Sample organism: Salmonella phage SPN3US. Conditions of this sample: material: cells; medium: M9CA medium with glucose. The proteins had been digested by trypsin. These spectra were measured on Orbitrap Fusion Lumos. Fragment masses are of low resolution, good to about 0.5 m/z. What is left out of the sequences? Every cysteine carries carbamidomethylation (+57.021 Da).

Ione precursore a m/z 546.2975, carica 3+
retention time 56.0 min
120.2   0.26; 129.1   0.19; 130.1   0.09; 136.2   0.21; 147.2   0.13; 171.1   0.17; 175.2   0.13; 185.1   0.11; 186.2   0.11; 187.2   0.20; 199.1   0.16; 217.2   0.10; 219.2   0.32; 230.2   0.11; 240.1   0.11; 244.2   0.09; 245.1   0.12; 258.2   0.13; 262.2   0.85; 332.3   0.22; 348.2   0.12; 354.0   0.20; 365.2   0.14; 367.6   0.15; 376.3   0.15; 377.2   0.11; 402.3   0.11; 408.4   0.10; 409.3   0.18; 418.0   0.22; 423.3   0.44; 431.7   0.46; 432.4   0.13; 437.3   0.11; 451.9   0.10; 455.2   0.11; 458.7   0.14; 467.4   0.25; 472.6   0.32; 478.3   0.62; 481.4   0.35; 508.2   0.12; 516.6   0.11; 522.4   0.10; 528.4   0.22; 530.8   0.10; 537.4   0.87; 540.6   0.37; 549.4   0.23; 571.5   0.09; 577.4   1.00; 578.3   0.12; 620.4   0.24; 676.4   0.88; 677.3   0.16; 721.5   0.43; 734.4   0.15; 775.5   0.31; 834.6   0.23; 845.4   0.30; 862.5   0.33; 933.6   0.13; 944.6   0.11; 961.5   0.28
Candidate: [Acetyl]-KRPFYQVVVTDSR (45%)
Measured neutral mass: 1635.871 Da
Ions assigned:
120.2   0.26 <F immonium>; 129.1   0.19 <n/a>; 130.1   0.09 <n/a>; 136.2   0.21 <Y immonium>; 147.2   0.13 <n/a>; 171.1   0.17 <b1>; 175.2   0.13 <y1>; 185.1   0.11 <n/a>; 186.2   0.11 <n/a>; 187.2   0.20 <n/a>; 199.1   0.16 <n/a>; 217.2   0.10 <n/a>; 219.2   0.32 <n/a>; 230.2   0.11 <n/a>; 240.1   0.11 <n/a>; 244.2   0.09 <y2-H2O>; 245.1   0.12 <y2-NH3>; 258.2   0.13 <n/a>; 262.2   0.85 <y2>; 332.3   0.22 <n/a>; 348.2   0.12 <n/a>; 354.0   0.20 <n/a>; 365.2   0.14 <n/a>; 367.6   0.15 <n/a>; 376.3   0.15 <n/a>; 377.2   0.11 <y3>; 402.3   0.11 <n/a>; 408.4   0.10 <n/a>; 409.3   0.18 <n/a>; 418.0   0.22 <n/a>; 423.3   0.44 <n/a>; 431.7   0.46 <b6(2+)>; 432.4   0.13 <n/a>; 437.3   0.11 <n/a>; 451.9   0.10 <n/a>; 455.2   0.11 <n/a>; 458.7   0.14 <n/a>; 467.4   0.25 <n/a>; 472.6   0.32 <n/a>; 478.3   0.62 <y4>; 481.4   0.35 <b7(2+)>; 508.2   0.12 <n/a>; 516.6   0.11 <n/a>; 522.4   0.10 <n/a>; 528.4   0.22 <n/a>; 530.8   0.10 <b8(2+)>; 537.4   0.87 <n/a>; 540.6   0.37 <prec-H2O(3+)>; 549.4   0.23 <n/a>; 571.5   0.09 <b9-H2O(2+) or b4>; 577.4   1.00 <y5>; 578.3   0.12 <y5+i>; 620.4   0.24 <n/a>; 676.4   0.88 <y6>; 677.3   0.16 <y6+i>; 721.5   0.43 <n/a>; 734.4   0.15 <b5>; 775.5   0.31 <y7>; 834.6   0.23 <n/a>; 845.4   0.30 <n/a>; 862.5   0.33 <b6>; 933.6   0.13 <n/a>; 944.6   0.11 <n/a>; 961.5   0.28 <b7>